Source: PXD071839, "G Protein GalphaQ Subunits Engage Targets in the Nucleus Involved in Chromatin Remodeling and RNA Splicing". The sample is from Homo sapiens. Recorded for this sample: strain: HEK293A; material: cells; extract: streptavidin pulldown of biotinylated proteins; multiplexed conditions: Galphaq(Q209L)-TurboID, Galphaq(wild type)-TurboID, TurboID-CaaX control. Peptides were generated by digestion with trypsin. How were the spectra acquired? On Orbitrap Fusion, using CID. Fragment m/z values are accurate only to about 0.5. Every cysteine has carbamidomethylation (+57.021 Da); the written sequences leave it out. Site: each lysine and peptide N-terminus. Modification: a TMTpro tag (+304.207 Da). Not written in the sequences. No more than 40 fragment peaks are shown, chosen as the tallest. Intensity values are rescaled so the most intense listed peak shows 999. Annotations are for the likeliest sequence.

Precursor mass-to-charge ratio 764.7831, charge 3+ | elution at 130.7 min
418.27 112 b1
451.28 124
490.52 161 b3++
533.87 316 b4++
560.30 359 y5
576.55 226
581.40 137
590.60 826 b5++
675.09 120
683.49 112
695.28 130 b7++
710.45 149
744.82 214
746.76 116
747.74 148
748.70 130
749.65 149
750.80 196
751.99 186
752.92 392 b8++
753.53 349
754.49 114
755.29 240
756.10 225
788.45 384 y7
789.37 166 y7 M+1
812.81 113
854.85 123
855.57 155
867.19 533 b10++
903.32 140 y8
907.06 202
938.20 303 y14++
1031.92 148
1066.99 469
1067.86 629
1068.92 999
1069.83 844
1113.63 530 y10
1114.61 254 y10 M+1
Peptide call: IKESLPIDIDQLSGR (almost certain, 99%)
Chemical formula: C89[13C]14H176N22[15N]4O31; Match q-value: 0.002; From protein: Oxidation resistance protein 1 (OXR1, Q8N573); Location: 282-296; Organism: Homo sapiens; Neutral mass: 2291.327 Da; Order not shown by the fragments: K2-E3, P6-I7, I9-D10, Q11-R15